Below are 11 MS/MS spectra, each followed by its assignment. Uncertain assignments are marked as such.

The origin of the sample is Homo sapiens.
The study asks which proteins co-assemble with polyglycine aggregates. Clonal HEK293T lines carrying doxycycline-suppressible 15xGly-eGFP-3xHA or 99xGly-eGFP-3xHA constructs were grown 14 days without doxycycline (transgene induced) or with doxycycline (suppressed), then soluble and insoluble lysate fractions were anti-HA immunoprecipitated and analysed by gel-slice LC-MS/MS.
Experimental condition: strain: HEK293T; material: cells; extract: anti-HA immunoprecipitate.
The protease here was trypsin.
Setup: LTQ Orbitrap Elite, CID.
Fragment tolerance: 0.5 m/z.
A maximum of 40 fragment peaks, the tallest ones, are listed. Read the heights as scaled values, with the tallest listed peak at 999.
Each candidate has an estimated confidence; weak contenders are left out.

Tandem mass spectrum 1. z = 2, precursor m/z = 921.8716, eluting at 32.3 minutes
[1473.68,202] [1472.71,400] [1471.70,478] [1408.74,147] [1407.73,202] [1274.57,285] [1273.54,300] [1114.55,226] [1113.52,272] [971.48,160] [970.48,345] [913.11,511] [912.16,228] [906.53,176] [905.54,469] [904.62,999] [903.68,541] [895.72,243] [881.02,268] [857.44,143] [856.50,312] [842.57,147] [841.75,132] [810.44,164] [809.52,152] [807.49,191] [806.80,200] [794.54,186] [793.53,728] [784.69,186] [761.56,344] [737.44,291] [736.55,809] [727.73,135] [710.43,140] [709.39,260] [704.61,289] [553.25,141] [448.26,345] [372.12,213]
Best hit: C[Carbamidomethyl]PNPTC[Carbamidomethyl]E[Methyl]NM[Oxidation]NFSWR
Probability: 0.90
Intensity explained: 52%
Protein: RNA-binding protein FUS (FUS, P35637)
Order not shown by the fragments: P4-T5, N10-F11, S12-R14
Peak labels:
b3	372.12
y3	448.26
b5-NH3	553.25
y5	709.39
y5 M+1	710.43
y11 2+	736.55
y12 2+	793.53
y13 2+	841.75
y6	856.50
y6 M+1	857.44
precursor-H2O 2+	913.11
y7	970.48
y7 M+1	971.48
y8	1113.52
y8 M+1	1114.55
y9	1273.54
y9 M+1	1274.57
y11	1471.70
y11 M+1	1472.71

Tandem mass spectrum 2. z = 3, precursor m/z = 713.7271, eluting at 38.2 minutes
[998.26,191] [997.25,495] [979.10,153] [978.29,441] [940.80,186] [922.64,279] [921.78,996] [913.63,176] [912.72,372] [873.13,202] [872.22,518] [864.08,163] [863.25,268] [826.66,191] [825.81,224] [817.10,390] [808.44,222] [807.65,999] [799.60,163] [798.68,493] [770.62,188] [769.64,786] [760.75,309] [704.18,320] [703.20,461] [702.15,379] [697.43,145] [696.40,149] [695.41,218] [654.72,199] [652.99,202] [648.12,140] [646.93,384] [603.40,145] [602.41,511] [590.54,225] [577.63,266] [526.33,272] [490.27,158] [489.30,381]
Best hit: ALIVEPSRELAEQTLNN[Deamidated]IK
Probability: 0.50
Also possible: ALIVEPSRELAEQTLN[Deamidated]NIK 0.45
Protein: ATP-dependent RNA helicase DDX1 (DDX1, Q92499)
Peak labels (best match):
y4	489.30
y4 M+1	490.27
b5	526.33
b11 2+	590.54
y5	602.41
y5 M+1	603.40
y6	703.20
b14 2+	769.64
y14 2+	807.65
y15 2+	872.22
y16 2+	921.78
b17 2+	940.80
y17 2+	978.29
b18 2+	997.25

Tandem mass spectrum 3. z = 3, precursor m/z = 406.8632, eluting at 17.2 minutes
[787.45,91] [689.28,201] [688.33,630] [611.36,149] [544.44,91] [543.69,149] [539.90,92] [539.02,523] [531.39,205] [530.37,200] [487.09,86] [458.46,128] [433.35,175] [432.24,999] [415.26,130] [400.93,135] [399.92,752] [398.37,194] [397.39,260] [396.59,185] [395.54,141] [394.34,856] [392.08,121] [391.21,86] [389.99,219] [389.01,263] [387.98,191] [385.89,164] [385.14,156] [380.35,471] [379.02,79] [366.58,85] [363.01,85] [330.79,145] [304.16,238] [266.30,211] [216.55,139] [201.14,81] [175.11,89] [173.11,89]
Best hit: N[Deamidated]RC[Carbamidomethyl]QNRDVR
Probability: 0.35
Peak labels:
y1	175.11
b3 2+	216.55
y6 2+	394.34
b3	432.24
b3 M+1	433.35
y6	787.45

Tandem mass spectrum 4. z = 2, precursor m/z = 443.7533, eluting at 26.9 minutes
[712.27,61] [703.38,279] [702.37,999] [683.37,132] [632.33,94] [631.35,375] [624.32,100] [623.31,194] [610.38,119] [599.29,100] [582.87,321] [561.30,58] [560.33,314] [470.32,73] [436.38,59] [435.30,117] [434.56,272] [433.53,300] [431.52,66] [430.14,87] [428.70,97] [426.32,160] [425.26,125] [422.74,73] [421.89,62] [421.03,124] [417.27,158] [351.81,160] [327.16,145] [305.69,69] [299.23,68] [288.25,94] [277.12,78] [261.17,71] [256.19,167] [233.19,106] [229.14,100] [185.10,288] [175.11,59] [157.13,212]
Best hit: ALAAE[Methyl]EIR
Probability: 0.85
Also possible: ALAAEE[Methyl]IR 0.05
Intensity explained: 57%
Protein: ATPase WRNIP1 (WRNIP1, Q96S55)
Order not shown by the fragments: A1-L2
Peak labels (best match):
a2 or y1-H2O	157.13
y1	175.11
b2	185.10
b3	256.19
y2	288.25
a4	299.23
b4	327.16
y6 2+	351.81
y3	417.27
b5	470.32
y4	560.33
y4 M+1	561.30
b6	599.29
y5	631.35
y5 M+1	632.33
y6	702.37
y6 M+1	703.38
b7	712.27

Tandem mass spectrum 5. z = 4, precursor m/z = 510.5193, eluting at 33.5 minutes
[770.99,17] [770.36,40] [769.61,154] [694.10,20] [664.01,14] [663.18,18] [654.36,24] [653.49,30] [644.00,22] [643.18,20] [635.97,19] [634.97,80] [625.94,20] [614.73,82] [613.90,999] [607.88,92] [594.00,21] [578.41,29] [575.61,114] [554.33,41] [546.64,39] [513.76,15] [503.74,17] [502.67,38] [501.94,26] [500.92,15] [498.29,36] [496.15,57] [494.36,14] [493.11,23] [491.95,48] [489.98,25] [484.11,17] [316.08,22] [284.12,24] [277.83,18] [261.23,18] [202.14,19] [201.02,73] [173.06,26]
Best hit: GE[Methyl]DSVPDTVHHVVVPVNPK
Probability: 0.80
Also possible: GED[Methyl]SVPDTVHHVVVPVNPK 0.05
Protein: ATP-dependent RNA helicase DDX1 (DDX1, Q92499)
Peak labels (best match):
a2	173.06
b2	201.02
b3	316.08
y5	554.33
y16 3+	575.61
y17-H2O 3+	607.88
y17 3+	613.90
y6	653.49
b13 2+	694.10
y14 2+	769.61

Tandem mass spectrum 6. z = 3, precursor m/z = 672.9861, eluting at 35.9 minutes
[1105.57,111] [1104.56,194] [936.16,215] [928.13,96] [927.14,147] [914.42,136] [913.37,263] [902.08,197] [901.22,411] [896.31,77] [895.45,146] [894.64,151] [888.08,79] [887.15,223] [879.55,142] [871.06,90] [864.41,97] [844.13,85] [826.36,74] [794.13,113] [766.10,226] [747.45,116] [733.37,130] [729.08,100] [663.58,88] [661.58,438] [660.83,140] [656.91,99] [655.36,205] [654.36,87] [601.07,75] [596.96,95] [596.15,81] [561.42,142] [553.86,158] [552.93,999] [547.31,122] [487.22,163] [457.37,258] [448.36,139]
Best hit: DNTRPGANSPE[Methyl]MWSEAIK
Probability: 0.80
Also possible: DNTRPGANSPEMWSE[Methyl]AIK 0.05
Protein: ATP-dependent RNA helicase DDX1 (DDX1, Q92499)
Peak labels (best match):
b9-H2O 2+	448.36
b9 2+	457.37
b4	487.22
y5	547.31
y9 2+	552.93
y10 2+	596.15
y6	733.37
y14 2+	766.10
b8	826.36
y15 2+ or b15 2+	844.13
y7	864.41
b16 2+	879.55
y16 2+	894.64
b9	913.37
b9 M+1	914.42
b17-H2O 2+	927.14
b17 2+	936.16
y9	1104.56
y9 M+1	1105.57

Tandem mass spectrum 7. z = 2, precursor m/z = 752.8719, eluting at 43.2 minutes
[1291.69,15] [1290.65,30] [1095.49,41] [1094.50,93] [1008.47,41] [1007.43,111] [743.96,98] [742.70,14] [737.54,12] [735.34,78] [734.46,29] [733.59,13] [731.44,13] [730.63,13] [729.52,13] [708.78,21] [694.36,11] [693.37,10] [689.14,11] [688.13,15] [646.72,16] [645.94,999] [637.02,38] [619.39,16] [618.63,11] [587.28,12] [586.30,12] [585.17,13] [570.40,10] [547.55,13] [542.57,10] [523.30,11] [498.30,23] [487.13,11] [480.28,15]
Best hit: LTPVSPESSSTE[Methyl]EK
Probability: 0.20
Also possible: LTPVSPESSSTEE[Methyl]K 0.20
Peak labels (best match):
b5	498.30
y12-H2O 2+	637.02
y12 2+	645.94
precursor-H2O 2+	743.96
y9	1007.43
y9 M+1	1008.47
y10	1094.50
y10 M+1	1095.49
y12	1290.65
y12 M+1	1291.69

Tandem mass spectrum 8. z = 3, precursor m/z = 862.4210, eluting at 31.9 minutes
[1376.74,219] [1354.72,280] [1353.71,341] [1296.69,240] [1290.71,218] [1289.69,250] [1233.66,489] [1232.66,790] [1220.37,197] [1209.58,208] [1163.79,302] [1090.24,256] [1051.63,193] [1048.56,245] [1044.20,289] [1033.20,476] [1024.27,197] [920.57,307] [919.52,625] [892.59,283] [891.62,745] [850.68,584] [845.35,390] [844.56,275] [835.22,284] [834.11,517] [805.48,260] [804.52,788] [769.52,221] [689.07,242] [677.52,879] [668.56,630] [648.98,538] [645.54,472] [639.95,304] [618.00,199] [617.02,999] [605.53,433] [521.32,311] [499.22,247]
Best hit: AGE[Methyl]ARPGPTAESASGPSEDPSVNFLK
Probability: 0.30
Also possible: AGEARPGPTAE[Methyl]SASGPSEDPSVNFLK 0.05
Peak labels (best match):
b5	499.22
y4	521.32
b13 2+	605.53
y11 2+	617.02
b14-H2O 2+	639.95
y12 2+	645.54
b14 2+	648.98
b15 2+	677.52
y13 2+	689.07
b17 2+	769.52
y7	804.52
y7 M+1	805.48
b18 2+	834.11
b19 2+	891.62
y8	919.52
y8 M+1	920.57
b22-H2O 2+	1024.27
b22 2+	1033.20
y21 2+	1044.20
y9	1048.56
b11	1051.63
b23 2+	1090.24
b24 2+	1163.79
b13	1209.58
b25 2+ or y24-H2O 2+	1220.37
y11	1232.66
y11 M+1	1233.66
y12	1289.69
y12 M+1	1290.71
b14	1296.69
b15	1353.71
b15 M+1	1354.72
y13	1376.74

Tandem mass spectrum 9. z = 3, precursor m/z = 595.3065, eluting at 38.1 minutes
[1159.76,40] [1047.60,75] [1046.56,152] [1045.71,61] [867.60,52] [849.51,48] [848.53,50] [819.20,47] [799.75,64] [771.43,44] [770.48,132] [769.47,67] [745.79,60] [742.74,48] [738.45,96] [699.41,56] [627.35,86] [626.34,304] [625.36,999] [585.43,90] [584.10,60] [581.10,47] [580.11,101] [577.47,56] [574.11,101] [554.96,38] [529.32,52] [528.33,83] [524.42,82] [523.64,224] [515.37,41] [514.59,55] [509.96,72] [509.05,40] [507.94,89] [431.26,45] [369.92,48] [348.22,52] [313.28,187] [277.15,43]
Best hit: N[Deamidated]GKDLGLAFEIPPHM[Oxidation]K
Probability: 0.90
Intensity explained: 69%
Protein: ATP-dependent RNA helicase DDX1 (DDX1, Q92499)
Order not shown by the fragments: N1-L5, G6-L7, H14-K16
Peak labels:
y2-NH3	277.15
y5 2+	313.28
y6 2+	369.92
y3	431.26
y8 2+	507.94
b10 2+	523.64
y4	528.33
b5	529.32
b11 2+	580.11
y5	625.36
y5 M+1	626.34
b7	699.41
y6	738.45
b8	770.48
b8 M+1	771.43
y7	867.60
b10	1046.56
b10 M+1	1047.60
b11	1159.76

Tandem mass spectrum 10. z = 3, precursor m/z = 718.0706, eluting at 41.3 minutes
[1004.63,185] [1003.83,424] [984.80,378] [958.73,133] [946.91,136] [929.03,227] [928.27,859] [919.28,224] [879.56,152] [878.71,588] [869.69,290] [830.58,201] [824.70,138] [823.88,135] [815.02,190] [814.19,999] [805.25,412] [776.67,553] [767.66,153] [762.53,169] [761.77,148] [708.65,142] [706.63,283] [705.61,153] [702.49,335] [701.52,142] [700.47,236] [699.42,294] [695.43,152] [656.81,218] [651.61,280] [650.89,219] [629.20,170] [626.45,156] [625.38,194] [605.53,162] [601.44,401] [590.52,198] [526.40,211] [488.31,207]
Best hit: ALIVEPSRELAE[Methyl]QTLNNIK
Probability: 0.60
Also possible: ALIVEPSRE[Methyl]LAEQTLNNIK 0.25
Protein: ATP-dependent RNA helicase DDX1 (DDX1, Q92499)
Peak labels (best match):
y4	488.31
b5	526.40
b11 2+	590.52
y5	601.44
y6	702.49
b14-H2O 2+	767.66
b14 2+	776.67
y14 2+	814.19
y7	830.58
y15 2+	878.71
y16 2+	928.27
y17 2+	984.80
b18 2+	1003.83

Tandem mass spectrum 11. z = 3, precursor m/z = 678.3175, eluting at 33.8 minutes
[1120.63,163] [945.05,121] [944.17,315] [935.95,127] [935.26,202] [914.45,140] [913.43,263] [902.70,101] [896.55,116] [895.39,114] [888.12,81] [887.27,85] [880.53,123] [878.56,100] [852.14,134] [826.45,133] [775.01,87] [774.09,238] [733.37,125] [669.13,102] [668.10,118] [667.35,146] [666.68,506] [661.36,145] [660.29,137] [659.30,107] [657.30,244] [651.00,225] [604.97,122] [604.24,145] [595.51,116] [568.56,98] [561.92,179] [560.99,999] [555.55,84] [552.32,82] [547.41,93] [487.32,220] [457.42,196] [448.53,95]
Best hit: DNTRPGANSPE[Methyl]M[Oxidation]WSEAIK
Probability: 0.90
Intensity explained: 55%
Protein: ATP-dependent RNA helicase DDX1 (DDX1, Q92499)
Order not shown by the fragments: D1-N2, T3-R4, P5-A7, P10-E11, S14-I17
Peak labels:
b9 2+	457.42
b4	487.32
y5	547.41
y9 2+	560.99
b11-H2O 2+ or y15 3+	568.56
b12 2+	651.00
y11 2+	661.36
y6	733.37
y14 2+	774.09
b8	826.45
y15 2+ or b15 2+	852.14
b16-H2O 2+	878.56
y7	880.53
y16 2+	902.70
b9	913.43
b9 M+1	914.45
b17 2+	944.17
y9	1120.63